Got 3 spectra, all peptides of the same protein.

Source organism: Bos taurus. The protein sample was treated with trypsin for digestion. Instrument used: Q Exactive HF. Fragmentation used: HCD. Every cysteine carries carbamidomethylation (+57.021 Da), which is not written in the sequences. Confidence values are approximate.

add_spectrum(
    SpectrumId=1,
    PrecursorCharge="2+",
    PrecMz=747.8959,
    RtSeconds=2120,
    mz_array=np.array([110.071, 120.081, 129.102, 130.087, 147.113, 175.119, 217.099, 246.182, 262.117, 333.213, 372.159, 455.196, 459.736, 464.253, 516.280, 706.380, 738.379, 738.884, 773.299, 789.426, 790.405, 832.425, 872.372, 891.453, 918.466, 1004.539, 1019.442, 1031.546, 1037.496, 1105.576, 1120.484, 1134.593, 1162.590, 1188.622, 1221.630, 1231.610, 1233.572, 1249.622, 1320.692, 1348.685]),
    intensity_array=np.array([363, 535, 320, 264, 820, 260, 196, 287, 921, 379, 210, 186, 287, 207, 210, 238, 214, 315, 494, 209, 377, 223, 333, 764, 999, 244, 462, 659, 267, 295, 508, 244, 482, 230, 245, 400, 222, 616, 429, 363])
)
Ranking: {"VLREYQELMSVK": "90%"}
Peak annotations: 918.466 = b7, 147.113 = y1, 1031.546 = b8, 1249.622 = b10, 1162.590 = b9, 1320.692 = a11, 1231.610 = b10-H2O, 333.213 = y3, 1348.685 = b11, 129.102 = y1-H2O, 246.182 = y2, 459.736 = b7^2, 130.087 = y1-NH3, 1221.630 = a10, 1134.593 = a9, 706.380 = y6, 516.280 = b8^2, 789.426 = b6, 464.253 = y4
Probably co-isolated: FNLTFVSHDGDDK (2+, m/z 747.85): 262.117 = b2, 773.299 = y7, 872.372 = y8, 1019.442 = y9, 1120.484 = y10, 1233.572 = y11

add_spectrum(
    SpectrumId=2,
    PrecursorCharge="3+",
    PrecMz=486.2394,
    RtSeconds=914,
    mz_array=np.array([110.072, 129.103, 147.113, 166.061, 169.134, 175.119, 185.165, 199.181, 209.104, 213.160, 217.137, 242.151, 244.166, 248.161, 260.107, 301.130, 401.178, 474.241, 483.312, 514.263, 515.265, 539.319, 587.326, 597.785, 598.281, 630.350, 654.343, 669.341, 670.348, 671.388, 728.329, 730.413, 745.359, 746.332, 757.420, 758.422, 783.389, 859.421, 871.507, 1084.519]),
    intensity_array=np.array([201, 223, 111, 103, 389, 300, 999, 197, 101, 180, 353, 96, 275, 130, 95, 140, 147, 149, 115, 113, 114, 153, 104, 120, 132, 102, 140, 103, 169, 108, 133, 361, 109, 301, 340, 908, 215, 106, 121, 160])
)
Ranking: {"IMQDSVEDYKTK": "99%"}
Peak annotations: 217.137 = a2, 129.103 = y1-H2O, 783.389 = y6, 1084.519 = y9, 539.319 = y4, 654.343 = y5, 598.281 = y10-NH3^2, 248.161 = y2, 597.785 = y10-H2O^2, 147.113 = y1

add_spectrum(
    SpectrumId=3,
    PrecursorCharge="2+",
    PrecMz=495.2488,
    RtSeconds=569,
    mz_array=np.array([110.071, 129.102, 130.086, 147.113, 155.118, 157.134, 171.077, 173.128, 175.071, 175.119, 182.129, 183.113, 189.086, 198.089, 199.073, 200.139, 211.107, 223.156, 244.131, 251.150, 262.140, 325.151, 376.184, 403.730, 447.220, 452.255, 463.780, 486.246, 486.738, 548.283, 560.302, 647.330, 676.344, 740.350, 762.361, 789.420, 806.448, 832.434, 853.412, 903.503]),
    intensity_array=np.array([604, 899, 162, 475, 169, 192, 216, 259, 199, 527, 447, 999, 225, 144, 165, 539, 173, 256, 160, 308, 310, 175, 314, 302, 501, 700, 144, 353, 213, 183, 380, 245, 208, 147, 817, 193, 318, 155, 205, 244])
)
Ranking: {"QVDSLANDK": "99%"}
Peak annotations: 129.102 = y1-H2O, 762.361 = y7, 200.139 = a2, 447.220 = y4, 147.113 = y1, 560.302 = y5, 486.246 = p-H2O^2, 376.184 = y3, 262.140 = y2, 647.330 = y6, 486.738 = p-NH3^2, 325.151 = b3-H2O, 211.107 = b2-NH3, 130.086 = y1-NH3, 244.131 = y2-H2O

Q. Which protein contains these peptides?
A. KRT4 protein (KRT4, A4IFP2).

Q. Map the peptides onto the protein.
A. QVDSLANDK (208-216), IMQDSVEDYKTK (225-236), VLREYQELMSVK (428-439).

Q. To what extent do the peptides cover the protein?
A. The covered part amounts to 33 of 549 residues (6%).